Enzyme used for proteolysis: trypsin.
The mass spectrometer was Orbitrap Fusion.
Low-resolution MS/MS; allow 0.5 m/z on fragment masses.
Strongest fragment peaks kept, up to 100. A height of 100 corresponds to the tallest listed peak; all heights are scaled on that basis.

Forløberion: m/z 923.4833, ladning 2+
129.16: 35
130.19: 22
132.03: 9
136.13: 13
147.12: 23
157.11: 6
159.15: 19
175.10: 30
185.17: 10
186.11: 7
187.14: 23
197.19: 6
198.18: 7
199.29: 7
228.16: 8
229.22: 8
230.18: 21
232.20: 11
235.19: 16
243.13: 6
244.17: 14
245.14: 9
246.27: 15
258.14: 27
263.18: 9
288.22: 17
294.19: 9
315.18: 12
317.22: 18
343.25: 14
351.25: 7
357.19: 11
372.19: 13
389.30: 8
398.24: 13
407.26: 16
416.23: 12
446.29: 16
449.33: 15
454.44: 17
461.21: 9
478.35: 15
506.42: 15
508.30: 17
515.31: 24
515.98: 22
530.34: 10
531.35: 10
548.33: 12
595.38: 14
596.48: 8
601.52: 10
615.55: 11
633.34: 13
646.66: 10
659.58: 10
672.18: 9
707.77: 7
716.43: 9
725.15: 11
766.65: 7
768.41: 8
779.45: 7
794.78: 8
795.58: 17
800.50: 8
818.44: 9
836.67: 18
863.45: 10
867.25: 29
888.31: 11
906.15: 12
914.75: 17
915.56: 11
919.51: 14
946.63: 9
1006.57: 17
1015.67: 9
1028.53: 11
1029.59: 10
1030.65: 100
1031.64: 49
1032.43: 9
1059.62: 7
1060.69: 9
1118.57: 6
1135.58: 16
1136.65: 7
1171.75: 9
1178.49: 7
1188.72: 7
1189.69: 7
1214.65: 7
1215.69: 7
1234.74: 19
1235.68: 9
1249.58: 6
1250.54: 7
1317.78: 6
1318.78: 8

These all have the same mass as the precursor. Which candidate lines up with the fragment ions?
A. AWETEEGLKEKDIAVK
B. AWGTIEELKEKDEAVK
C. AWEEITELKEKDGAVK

Best fit: B
Totals of matched b and y ions: 8 for A, 19 for B and 9 for C.

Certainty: 0.99
Annotation:
129.16,y1-H2O
258.14,b2
147.12,y1
230.18,a2
159.15,imm. W
317.22,y3
914.75,parent-H2O^2+
446.29,y4
246.27,y2
398.24,b4-H2O
416.23,b4
315.18,b3
1028.53,b9
530.34,y9^2+
659.58,y11^2+
1029.59,b9 isotope
946.63,y8
818.44,y7
229.22,y2-NH3
228.16,y2-H2O
800.50,y7-H2O
766.65,y13^2+
1059.62,y9
1188.72,y10
1317.78,y11